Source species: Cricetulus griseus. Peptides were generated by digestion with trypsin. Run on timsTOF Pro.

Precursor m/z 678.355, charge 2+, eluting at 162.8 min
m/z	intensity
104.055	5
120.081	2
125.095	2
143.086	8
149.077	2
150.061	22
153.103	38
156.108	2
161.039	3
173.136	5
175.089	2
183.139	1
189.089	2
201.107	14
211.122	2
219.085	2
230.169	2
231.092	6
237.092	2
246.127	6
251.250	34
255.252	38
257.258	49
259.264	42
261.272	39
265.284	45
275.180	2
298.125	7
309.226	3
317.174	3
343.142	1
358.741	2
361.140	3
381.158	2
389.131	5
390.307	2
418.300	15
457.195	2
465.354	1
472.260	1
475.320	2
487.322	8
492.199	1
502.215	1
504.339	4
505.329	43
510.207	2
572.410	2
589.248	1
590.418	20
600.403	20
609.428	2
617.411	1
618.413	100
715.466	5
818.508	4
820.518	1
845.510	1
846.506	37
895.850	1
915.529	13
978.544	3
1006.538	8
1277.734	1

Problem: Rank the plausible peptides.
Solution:
1) (+304.21)-ISIPMC(+57.02)LSM - almost certain

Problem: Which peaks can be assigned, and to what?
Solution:
104.055 immonium M
150.061 y1
237.092 y2
389.131 PMC(+57.02) internal
390.307 a1
418.300 b1
487.322 b2-H2O
492.199 y4-H2O
502.215 IPMC(+57.02) internal
505.329 b2
510.207 y4
589.248 PMC(+57.02)LS internal
590.418 a3
600.403 b3-H2O
618.413 b3
715.466 b4
818.508 a5
846.506 b5
978.544 a6
1006.538 b6

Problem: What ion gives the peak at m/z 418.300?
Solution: m/z 418.300 is labelled b1, which refers to the first residue (I), charge 1+.

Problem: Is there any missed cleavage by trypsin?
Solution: None were missed.

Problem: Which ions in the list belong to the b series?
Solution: b1, b2, b3, b4, b5 and b6.